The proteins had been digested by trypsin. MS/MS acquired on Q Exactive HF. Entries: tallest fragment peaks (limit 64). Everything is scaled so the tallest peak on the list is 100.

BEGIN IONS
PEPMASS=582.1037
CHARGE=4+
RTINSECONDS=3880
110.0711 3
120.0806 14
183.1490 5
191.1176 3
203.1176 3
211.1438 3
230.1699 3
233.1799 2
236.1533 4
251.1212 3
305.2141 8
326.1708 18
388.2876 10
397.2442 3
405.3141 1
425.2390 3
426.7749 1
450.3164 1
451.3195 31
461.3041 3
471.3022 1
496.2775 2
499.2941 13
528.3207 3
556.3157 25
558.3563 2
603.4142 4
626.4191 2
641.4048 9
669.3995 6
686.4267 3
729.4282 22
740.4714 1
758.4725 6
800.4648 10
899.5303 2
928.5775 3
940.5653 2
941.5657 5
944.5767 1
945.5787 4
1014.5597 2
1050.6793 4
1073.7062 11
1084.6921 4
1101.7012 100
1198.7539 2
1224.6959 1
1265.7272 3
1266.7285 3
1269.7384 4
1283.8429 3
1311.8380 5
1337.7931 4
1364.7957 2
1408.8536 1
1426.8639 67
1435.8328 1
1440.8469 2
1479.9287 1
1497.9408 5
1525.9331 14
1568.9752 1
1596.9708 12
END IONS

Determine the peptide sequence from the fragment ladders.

A neutral mass of 2324.386 Da follows from the precursor at m/z 582.1037 with charge 4+.

Series: y; read from: C-terminus; start: water plus a proton (19.018):
y1 451.3195: +432.3017 = K(+304.21)
y3 729.4282: +278.1087 = a mass that would fit D + Y, or F + M
y4 800.4648: +71.0366 = A
y5 899.5303: +99.0655 = V
y6 1014.5597: +115.0294 = D
y8 1224.6959: +210.1362 = a mass that would fit L/I + P
Between the last y ion and the whole peptide (MH+): 1100.70 = a stretch that the mass alone does not identify

b-ion ladder, read starting at the N-terminus, from a single proton (1.007):
b2 499.2941: +498.2868 = a mass that would fit G + H, after taking off the terminal +304.21
b3 556.3157: +57.0216 = G
b4 669.3995: +113.0838 = L/I
b5 1101.7012: +432.3017 = K(+304.21)
b6 1198.7539: +97.0527 = P
b7 1311.8380: +113.0841 = L/I
b8 1426.8639: +115.0259 = D
b9 1525.9331: +99.0692 = V
b10 1596.9708: +71.0377 = A
Between the last b ion and the whole peptide (MH+ - H2O): 710.41 = a stretch that the mass alone does not identify

Sequence with mass gaps: [gap 498.2868]GLK[TMTpro]PLDVA[gap 278.1087]K[TMTpro]. Read L as L or I.

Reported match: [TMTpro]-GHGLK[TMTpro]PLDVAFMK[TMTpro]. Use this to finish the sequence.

498.2868 Da is [TMTpro]-GH, whose residues add up to 498.288.
278.1087 Da is FM, whose residues add up to 278.109.
The whole peptide comes to 2324.386 Da, against 2324.386 measured.

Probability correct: 99%
Identified fragments: y1 = 451.3195, y3 = 729.4282, y4 = 800.4648, y5 = 899.5303, y6 = 1014.5597, y8 = 1224.6959, b2 = 499.2941, b3 = 556.3157, b4 = 669.3995, b5 = 1101.7012, b6 = 1198.7539, b7 = 1311.8380, b8 = 1426.8639, b9 = 1525.9331, b10 = 1596.9708, b8-H2O = 1408.8536, a2 = 471.3022, a3 = 528.3207, a4 = 641.4048, a5 = 1073.7062, a7 = 1283.8429, a9 = 1497.9408, a10 = 1568.9752, internal-PL-CO = 183.1490, internal-PL = 211.1438, internal-PLD = 326.1708, internal-PLDV = 425.2390, internal-PLDVA = 496.2775, internal-GLK[TMTpro] = 603.4142, internal-HGLK[TMTpro] = 740.4714, internal-K[TMTpro]PLD = 758.4725, H immonium = 110.0711, F immonium = 120.0806, whole tag = 305.2141